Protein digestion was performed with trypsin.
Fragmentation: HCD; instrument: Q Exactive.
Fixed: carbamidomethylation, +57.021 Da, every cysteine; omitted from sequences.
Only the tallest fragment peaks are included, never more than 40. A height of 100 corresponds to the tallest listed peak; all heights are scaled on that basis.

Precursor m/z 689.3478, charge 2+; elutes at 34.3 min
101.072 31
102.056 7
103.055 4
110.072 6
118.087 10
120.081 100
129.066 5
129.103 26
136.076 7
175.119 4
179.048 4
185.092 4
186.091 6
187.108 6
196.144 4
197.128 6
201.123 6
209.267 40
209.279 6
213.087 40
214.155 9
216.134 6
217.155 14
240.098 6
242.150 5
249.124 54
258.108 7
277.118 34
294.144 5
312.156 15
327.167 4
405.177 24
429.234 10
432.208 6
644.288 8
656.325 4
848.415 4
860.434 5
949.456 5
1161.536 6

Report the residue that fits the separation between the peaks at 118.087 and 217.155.
Spacing 99.068 -> valine (V), residue mass 99.068.

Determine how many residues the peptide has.
Peptide length = 12 residues.

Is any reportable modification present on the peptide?
No, none.

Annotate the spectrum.
101.072: Q immonium; 102.056: E immonium; 118.087: y1; 120.081: F immonium; 185.092: internal-PD-CO; 201.123: internal-LS; 213.087: internal-PD; 214.155: internal-QL-CO; 216.134: internal-SK; 217.155: y2; 240.098: internal-EQ-H2O; 242.150: internal-QL; 249.124: a2; 258.108: internal-EQ; 277.118: b2; 312.156: internal-PDV; 405.177: b3; 429.234: y4; 432.208: internal-SKDT; 848.415: b7; 860.434: y8; 949.456: b8; 1161.536: b10

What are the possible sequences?
FEQLSKDTPDVV
ID confidence: 99%